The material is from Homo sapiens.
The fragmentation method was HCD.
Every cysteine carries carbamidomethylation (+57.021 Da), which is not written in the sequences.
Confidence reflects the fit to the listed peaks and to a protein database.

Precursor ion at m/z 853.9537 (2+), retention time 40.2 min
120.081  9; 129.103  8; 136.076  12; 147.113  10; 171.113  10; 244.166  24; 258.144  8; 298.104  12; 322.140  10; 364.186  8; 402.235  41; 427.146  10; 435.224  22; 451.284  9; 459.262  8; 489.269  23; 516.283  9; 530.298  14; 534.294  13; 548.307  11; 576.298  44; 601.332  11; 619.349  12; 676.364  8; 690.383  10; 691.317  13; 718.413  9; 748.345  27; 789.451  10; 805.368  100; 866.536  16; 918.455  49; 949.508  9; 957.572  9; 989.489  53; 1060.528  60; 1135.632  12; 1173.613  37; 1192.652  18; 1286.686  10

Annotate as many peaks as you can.
y1 at 147.113 | y4 at 402.235 | y5 at 489.269 | y6 at 576.298 | y8 at 748.345 | y9 at 805.368 | y10 at 918.455 | y11 at 989.489 | y12 at 1060.528 | y13 at 1173.613 | y14 at 1286.686 | b2 at 171.113 | b3 at 258.144 | b5 at 534.294 | b7 at 718.413 | b8 at 789.451 | y1-H2O at 129.103 | b5-H2O at 516.283 | int(ASY) at 322.140 | int(SYL) at 364.186 | int(ASYL) at 435.224 | imm. Y at 136.076

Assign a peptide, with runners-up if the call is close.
{"VASYLLAALGGN[+0.9840]SSPSAK": 0.99}

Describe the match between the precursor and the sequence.
With a calculated m/z of 853.9516, the error comes to +2.4 ppm.

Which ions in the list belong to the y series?
y1, y4, y5, y6, y8, y9, y10, y11, y12, y13 and y14.